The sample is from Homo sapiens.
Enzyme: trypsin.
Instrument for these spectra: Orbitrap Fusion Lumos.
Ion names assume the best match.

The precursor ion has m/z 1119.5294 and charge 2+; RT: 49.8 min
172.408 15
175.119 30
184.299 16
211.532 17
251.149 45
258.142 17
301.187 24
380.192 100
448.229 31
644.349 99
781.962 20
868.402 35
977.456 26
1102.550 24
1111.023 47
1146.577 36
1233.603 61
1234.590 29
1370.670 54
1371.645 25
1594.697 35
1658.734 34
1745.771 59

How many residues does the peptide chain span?
A total of 19 residues.

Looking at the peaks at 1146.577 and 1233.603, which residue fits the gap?
That is a gap of 87.026, so it matches serine (S) (residue mass 87.032).

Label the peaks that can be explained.
- y1+ +R, 175.119
- y3+ +SW, 448.229
- y5+ +PV, 644.349
- y9+, 1146.577
- y10+ +S, 1233.603
- y11+ +H, 1370.670
- y14+ +C[Carbamidomethyl]GA, 1658.734
- y15+ +S, 1745.771
- b2+ +IH, 251.149
- b3+ +E, 380.192
- b8+, 868.402
- b14+, 1594.697
- prec-NH3++, 1111.023

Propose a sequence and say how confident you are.
IHEISC[Carbamidomethyl]GAHSTQC[Carbamidomethyl]IPVSWR
Confidence: very high

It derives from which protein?
Very low-density lipoprotein receptor (VLDLR, P98155), residues 115 to 133.

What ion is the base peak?
The signal at m/z 380.192 is annotated b3+: the first 3 residues (IHE), charge 1+.

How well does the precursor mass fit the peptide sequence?
A theoretical m/z of 1119.5308 puts the error at -1.2 ppm.